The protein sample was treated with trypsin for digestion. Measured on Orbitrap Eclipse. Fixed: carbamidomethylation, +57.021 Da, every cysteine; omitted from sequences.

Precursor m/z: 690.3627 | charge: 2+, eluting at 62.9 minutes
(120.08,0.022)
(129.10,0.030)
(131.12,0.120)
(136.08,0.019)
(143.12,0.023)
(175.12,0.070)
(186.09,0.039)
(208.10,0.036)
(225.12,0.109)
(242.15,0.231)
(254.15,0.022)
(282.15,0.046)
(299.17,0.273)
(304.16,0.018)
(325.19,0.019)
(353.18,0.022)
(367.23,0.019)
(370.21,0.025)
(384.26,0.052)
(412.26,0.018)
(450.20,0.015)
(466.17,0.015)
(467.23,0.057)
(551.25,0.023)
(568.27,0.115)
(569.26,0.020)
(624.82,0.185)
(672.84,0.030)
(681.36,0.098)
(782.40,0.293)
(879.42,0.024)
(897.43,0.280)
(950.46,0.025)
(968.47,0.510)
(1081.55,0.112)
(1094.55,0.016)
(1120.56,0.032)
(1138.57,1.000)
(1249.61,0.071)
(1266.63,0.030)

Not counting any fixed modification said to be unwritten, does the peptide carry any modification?
No reportable modification.

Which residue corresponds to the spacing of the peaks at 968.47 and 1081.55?
Spacing 113.08 -> leucine or isoleucine (L/I), residue mass 113.08.

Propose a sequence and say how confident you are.
1. IQGLADTLTYER: confident

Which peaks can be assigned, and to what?
1138.57 is y10, 968.47 is y8, 782.40 is y6, 897.43 is y7, 299.17 is b3, 242.15 is b2, 624.82 is y11-H2O^2, 568.27 is y4, 1081.55 is y9, 225.12 is b2-NH3, 681.36 is y5, 1249.61 is y11-NH3, 175.12 is y1, 467.23 is y3, 384.26 is a4, 282.15 is b3-NH3, 186.09 is internal QG, 1120.56 is y10-H2O, 1266.63 is y11, 950.46 is y8-H2O, 370.21 is internal QGLA, 879.42 is y7-H2O, 551.25 is y4-NH3, 136.08 is Y immonium, 304.16 is y2, 412.26 is b4, 450.20 is y3-NH3

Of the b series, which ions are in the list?
b2, b3 and b4.

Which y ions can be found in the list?
y1, y2, y3, y4, y5, y6, y7, y8, y9, y10 and y11.